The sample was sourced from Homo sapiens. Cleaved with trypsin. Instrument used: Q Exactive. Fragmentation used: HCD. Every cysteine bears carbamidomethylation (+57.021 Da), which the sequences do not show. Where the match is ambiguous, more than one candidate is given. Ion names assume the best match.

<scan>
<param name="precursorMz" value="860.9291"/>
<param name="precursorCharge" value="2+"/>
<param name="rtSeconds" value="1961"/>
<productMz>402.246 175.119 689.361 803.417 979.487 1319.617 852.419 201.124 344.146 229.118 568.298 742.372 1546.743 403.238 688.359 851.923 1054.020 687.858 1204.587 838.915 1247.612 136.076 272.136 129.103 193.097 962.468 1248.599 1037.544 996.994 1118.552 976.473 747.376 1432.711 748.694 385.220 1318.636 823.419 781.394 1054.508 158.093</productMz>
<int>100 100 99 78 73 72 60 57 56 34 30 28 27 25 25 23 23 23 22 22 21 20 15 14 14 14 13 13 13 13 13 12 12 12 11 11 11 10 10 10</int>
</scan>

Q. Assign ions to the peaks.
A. [(175.12, "y1+"), (402.25, "y3+"), (979.49, "y8+"), (568.30, "y9++"), (689.36, "y11++"), (803.42, "y13++"), (229.12, "b2+"), (344.15, "b3+"), (742.37, "b6+"), (1204.59, "b10+"), (1319.62, "b11+"), (1432.71, "b12+"), (1546.74, "b13+"), (158.09, "y1-NH3+"), (272.14, "y2-NH3+"), (385.22, "y3-NH3+"), (962.47, "y8-NH3+"), (1118.55, "y9-NH3+"), (1247.61, "y10-NH3+"), (201.12, "a2+"), (851.92, "precursor-H2O++"), (852.42, "precursor-NH3++"), (136.08, "immonium Y")]

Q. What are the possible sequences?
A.
1. N(+0.98)LDIERPTYTN(+0.98)LNR, secure, 99%

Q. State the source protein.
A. Tubulin alpha-1A chain (TUBA1A, Q71U36), residues 216 to 229; the same sequence is also encoded elsewhere (other genes: 7).

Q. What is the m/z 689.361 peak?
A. You are looking at y11++ at m/z 689.361, which corresponds to the last 11 residues (IERPTYTNLNR), charge 2+.

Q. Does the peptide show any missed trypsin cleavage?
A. It has none.

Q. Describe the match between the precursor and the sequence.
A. A theoretical m/z of 860.9287 puts the error at +0.5 ppm.